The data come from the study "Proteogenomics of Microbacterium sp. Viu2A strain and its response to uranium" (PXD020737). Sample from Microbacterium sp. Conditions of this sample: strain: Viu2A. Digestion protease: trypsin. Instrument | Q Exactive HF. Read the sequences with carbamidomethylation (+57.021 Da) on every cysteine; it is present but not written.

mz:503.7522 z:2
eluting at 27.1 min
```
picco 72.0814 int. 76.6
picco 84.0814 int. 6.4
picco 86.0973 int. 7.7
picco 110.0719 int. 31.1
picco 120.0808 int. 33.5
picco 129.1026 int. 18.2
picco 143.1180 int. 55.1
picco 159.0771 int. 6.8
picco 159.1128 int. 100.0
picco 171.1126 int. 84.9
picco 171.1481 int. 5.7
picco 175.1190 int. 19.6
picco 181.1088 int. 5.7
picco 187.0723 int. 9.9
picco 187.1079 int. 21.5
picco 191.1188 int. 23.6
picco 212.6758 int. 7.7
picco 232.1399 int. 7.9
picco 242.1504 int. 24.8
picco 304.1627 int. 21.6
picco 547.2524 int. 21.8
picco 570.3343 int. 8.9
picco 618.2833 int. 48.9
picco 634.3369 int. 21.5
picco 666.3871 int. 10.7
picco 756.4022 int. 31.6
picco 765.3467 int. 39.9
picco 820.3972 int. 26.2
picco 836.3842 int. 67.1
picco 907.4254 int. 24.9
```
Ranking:
#1 VAAFANEER - 99%
Modifications: none; Chemical formula: C43H67N13O15; Intensity explained: 60%; Bonds covered: 7 of 8; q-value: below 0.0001; From protein: Glutamine-hydrolyzing GMP synthase (guaA, A0ACD4B9A3); Residues: 160-168; Residues the ladder does not order: N6-E7
Peak assignments:
ion	m/z
y(1) +R	175.1190
y(2) +E	304.1627
y(4) +NE	547.2524
y(5) +A	618.2833
y(6) +F	765.3467
y(7) +A	836.3842
y(8) +A	907.4254
b(2) +VA	171.1126
b(3) +A	242.1504
a(2)	143.1180
immonium V	72.0814
immonium F	120.0808